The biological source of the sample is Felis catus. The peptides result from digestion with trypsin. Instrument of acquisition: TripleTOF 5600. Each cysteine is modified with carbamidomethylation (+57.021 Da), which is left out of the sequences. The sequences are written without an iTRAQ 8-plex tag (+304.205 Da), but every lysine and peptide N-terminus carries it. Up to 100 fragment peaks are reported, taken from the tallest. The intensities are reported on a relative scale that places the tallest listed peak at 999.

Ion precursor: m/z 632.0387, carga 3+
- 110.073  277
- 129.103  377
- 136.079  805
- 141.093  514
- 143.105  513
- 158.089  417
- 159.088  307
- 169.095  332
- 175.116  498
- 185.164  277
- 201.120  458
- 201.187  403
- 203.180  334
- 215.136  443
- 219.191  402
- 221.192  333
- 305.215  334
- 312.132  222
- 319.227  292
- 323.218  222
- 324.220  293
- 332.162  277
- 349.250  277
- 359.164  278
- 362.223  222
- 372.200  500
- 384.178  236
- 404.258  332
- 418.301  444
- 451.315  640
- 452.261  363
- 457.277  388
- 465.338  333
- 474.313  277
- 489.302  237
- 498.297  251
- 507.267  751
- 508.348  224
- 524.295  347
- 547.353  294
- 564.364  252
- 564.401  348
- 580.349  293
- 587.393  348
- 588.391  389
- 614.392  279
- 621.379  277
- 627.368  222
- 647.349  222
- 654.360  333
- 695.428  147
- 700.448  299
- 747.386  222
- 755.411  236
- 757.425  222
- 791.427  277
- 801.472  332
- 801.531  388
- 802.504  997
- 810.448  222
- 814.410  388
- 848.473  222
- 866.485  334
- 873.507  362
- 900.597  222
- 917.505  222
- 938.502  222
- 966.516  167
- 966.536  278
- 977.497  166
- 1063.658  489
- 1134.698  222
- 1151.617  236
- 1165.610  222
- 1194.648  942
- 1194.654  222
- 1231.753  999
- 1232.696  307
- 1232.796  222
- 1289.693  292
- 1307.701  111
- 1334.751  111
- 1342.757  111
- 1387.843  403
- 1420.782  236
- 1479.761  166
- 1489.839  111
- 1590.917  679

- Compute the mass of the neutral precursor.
  Computed: 1893.094 Da. Method: (m/z − 1.00728) × 3.

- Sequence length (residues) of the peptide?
  The peptide is 14 residues long.

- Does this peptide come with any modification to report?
  No, none to report.

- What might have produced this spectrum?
  - SDRPAYVTILSLVR - 0.99

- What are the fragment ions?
  - 1231.75: y11
- 1194.65: b8
- 507.27: b2
- 372.20: b4-NH3++
- 175.12: y1
- 1063.66: y9
- 1387.84: y12
- 457.28: y4-NH3
- 801.53: y7
- 587.39: y5
- 305.22: tag ion
- 654.36: b9++
- 1289.69: b9-H2O
- 332.16: int PAY
- 1420.78: b10
- 1134.70: y10
- 900.60: y8
- 977.50: b6-NH3
- 1307.70: b9
- 1489.84: b11-H2O

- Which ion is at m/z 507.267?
  m/z 507.267 = b2; the first 2 residues (SD), charge 1+.

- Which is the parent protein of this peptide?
  DEUBAD domain-containing protein (NFRKB, A0ABI7YBR8), residues 571 to 584.

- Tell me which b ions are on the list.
  b2, b8, b9 and b10.